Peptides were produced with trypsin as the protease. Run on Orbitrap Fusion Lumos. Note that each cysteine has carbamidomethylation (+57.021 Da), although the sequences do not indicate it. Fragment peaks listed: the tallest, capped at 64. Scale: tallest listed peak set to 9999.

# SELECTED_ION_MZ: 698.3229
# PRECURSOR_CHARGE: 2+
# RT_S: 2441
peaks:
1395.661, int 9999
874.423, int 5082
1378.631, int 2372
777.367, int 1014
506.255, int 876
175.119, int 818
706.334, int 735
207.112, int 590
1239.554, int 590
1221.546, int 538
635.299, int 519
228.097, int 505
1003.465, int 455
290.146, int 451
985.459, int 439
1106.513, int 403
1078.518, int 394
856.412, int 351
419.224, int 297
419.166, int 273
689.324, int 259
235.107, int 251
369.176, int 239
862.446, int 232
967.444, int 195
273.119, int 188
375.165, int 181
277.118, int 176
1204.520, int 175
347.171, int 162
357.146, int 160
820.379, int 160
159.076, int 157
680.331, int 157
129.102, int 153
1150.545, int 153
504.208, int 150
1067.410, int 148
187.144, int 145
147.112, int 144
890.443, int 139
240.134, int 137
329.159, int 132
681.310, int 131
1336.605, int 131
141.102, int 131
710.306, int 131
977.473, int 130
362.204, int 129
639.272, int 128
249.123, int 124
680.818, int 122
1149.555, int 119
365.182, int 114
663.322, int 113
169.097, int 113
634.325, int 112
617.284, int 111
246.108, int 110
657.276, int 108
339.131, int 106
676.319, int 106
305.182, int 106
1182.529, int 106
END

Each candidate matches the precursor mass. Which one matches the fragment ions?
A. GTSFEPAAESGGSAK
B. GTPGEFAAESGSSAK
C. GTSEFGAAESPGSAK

Option A, GTSFEPAAESGGSAK.

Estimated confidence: 99%
Labelled peaks:
| m/z | ion |
|---|---|
| 129.102 | y1-H2O+ |
| 147.112 | y1+ |
| 159.076 | b2+ |
| 228.097 | b3-H2O+ |
| 240.134 | int. PAA |
| 246.108 | b3+ |
| 273.119 | int. GGSA |
| 305.182 | y3+ |
| 362.204 | y4+ |
| 369.176 | int. EPAA |
| 375.165 | b4-H2O+ |
| 419.224 | y5+ |
| 504.208 | b5-H2O+ |
| 506.255 | y6+ |
| 617.284 | y7-H2O+ |
| 635.299 | y7+ |
| 689.324 | precursor-H2O++ |
| 706.334 | y8+ |
| 777.367 | y9+ |
| 856.412 | y10-H2O+ |
| 874.423 | y10+ |
| 985.459 | y11-H2O+ |
| 1003.465 | y11+ |
| 1150.545 | y12+ |